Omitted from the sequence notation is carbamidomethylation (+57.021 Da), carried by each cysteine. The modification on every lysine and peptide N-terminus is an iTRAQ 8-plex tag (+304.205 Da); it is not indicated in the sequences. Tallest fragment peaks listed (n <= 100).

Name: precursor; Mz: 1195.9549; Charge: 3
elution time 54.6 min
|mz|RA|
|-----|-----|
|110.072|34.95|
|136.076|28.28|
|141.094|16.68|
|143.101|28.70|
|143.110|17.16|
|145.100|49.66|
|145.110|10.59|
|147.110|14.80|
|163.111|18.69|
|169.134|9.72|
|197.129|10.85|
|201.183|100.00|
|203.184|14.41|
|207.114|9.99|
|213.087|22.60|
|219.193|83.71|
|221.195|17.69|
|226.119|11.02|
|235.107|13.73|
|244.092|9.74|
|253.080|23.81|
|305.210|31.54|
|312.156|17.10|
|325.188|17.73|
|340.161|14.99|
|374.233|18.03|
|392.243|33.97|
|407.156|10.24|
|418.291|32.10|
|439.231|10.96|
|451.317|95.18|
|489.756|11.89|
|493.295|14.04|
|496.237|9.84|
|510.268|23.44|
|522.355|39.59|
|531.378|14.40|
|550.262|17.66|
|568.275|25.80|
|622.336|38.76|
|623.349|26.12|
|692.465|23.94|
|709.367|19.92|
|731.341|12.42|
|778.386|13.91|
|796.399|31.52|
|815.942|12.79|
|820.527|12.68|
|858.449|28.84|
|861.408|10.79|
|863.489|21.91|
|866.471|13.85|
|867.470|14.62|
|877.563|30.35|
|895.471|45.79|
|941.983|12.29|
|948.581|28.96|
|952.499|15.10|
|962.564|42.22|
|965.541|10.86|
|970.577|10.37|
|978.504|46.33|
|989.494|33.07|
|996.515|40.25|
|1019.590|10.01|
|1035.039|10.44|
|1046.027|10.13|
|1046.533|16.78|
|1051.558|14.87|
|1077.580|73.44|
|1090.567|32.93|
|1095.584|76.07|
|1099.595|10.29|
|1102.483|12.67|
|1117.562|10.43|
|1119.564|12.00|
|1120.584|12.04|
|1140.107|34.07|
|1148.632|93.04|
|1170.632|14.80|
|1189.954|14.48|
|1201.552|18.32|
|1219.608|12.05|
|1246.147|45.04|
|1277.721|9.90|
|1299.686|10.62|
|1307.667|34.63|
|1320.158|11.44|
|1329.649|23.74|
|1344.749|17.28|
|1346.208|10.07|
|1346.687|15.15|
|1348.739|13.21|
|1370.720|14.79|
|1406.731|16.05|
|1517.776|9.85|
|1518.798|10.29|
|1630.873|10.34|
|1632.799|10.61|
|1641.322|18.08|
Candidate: STESSVTVPDVPSIHDLFAEAEAGGAGLAK and a sodium ion in place of a proton (+21.982 Da), position not fixed by the fragments
Certainty: 90%
Also possible: none
Neutral mass: 3584.843 Da
Annotation: 451.317 [y1], 522.355 [y2], 692.465 [y4], 820.527 [y6], 948.581 [y8], 1099.595 [y9], 1170.632 [y10], 1299.686 [y11], 1370.720 [y12], 1517.776 [y13], 1630.873 [y14], 815.942 [y14++], 941.983 [y16++], 1090.567 [y19++], 1140.107 [y20++], 1246.147 [y22++], 1346.208 [y24++], 392.243 [b1], 493.295 [b2], 622.336 [b3], 709.367 [b4], 796.399 [b5], 895.471 [b6], 996.515 [b7], 1095.584 [b8], 1307.667 [b10], 1406.731 [b11], 978.504 [b16++], 1035.039 [b17++], 778.386 [b5-H2O], 1077.580 [b8-H2O], 867.470 [a6], 1189.954 [prec-H2O+++], 169.134 [internal VP-CO], 197.129 [internal VP], 213.087 [internal PD], 312.156 [internal VPD], 496.237 [internal PDVPS], 550.262 [internal PSIHD], 110.072 [imm H]

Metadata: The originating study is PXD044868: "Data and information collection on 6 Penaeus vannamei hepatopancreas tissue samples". The origin of the sample is Penaeus vannamei. Conditions of this sample: material: hepatopancreas; treatment: white spot syndrome virus infection; time: 12 h post infection. The digest was prepared with trypsin. Acquisition was done on Q Exactive HF.